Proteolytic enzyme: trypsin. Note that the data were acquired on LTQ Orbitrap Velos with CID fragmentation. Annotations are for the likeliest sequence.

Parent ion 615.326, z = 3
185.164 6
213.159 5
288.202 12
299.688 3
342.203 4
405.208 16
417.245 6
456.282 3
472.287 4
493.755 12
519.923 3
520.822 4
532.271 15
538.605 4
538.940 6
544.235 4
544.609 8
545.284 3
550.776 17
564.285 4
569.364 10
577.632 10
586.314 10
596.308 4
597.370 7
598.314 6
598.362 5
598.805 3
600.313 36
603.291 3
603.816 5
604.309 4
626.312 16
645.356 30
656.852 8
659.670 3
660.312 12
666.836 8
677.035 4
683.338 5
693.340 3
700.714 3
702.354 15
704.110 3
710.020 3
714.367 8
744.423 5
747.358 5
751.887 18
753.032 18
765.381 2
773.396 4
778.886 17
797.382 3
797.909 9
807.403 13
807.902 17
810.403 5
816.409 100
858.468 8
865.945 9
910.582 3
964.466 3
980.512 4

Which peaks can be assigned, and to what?
288.202: y2; 417.245: y3; 532.271: y4; 645.356: y5; 744.423: y6; 858.468: y7; 666.836: y11++; 702.354: y12++; 751.887: y13++; 816.409: y14++; 544.609: y14+++; 865.945: y15++; 577.632: y15+++; 213.159: b2; 342.203: b3; 493.755: b9++; 550.776: b10++; 600.313: b11++; 656.852: b12++; 714.367: b13++; 778.886: b14++; 807.403: y14-H2O++; 807.902: y14-NH3++; 185.164: a2

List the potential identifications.
IVEVAHHAENVLN(+0.98)Q(+0.98)LR (0.99)